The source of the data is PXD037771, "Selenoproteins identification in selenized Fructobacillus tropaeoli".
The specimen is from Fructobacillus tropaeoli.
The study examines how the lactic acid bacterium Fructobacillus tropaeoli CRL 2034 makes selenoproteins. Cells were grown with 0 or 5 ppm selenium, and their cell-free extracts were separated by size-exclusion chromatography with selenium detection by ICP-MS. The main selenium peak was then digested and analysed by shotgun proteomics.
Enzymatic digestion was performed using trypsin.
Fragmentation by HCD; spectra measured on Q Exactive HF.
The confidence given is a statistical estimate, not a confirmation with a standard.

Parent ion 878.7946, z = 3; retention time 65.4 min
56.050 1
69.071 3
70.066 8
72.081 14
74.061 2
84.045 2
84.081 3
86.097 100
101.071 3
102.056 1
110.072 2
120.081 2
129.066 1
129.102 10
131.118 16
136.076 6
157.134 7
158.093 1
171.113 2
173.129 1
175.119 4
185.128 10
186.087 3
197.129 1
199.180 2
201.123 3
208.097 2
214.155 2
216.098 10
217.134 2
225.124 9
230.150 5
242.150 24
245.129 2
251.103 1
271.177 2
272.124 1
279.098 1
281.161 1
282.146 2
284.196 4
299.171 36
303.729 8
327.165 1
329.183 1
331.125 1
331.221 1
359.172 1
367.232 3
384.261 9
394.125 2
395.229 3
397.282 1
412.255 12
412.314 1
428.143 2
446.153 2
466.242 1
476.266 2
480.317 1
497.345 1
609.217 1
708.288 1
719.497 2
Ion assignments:
y1: 175.119
y4: 476.266
b2: 242.150
b3: 299.171
b4: 412.255
y1-NH3: 158.093
b2-NH3: 225.124
b3-H2O: 281.161
b3-NH3: 282.146
b4-NH3: 395.229
a2: 214.155
a3: 271.177
a4: 384.261
int GA: 129.066
int GL: 171.113
int IS-CO: 173.129
int QG: 186.087
int IS: 201.123
int SGA: 216.098
int PF-CO: 217.134
int TK: 230.150
int PF: 245.129
int DY-CO: 251.103
int DY: 279.098
int GLI: 284.196
int ISGA: 329.183
int SGAD: 331.125
int PFN: 359.172
int DDY: 394.125
P immonium: 70.066
V immonium: 72.081
T immonium: 74.061
E-H2O immonium: 84.045
K-NH3 immonium: 84.081
L/I immonium: 86.097
Q immonium: 101.071
E immonium: 102.056
F immonium: 120.081
Y immonium: 136.076
Possible identities:
  IQGLISGADDYVTKPFNPLEVMAR 60%
Observed mass: 2633.362 Da